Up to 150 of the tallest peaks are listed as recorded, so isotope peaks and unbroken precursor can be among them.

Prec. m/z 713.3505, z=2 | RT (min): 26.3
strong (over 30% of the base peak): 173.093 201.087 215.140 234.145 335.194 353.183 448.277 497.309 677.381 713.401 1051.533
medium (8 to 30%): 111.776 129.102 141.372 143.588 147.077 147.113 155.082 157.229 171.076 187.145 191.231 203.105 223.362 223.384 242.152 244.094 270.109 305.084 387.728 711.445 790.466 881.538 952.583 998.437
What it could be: {"EASSC(+57.02)TLTQLTSK": "firm"}
Molecular formula: C57H100N16O24S
Theoretical neutral mass: 1424.6817 Da
Error: +3.3 ppm
Share of listed intensity explained: 47%
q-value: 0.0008
Measured neutral mass: 1424.686 Da
Peak assignments:
  173.093 a2+
  335.194 y3+
  677.381 y6+
  234.145 y2+
  448.277 y4+
  1051.533 y9+
  201.087 b2+
  215.140 internal-TL
  147.113 y1+
  129.102 y1-H2O+
  790.466 y7+
  270.109 b3-H2O+
  187.145 internal-TL-CO
  242.152 internal-QL

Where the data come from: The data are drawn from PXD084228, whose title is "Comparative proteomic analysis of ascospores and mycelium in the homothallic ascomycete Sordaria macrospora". The origin of the sample is Sordaria macrospora. Recorded for this sample: genotype: wild type; medium: SWG medium. Proteins were proteolysed with trypsin. The peptide ions were fragmented by HCD; the mass spectrometer was Q Exactive HF.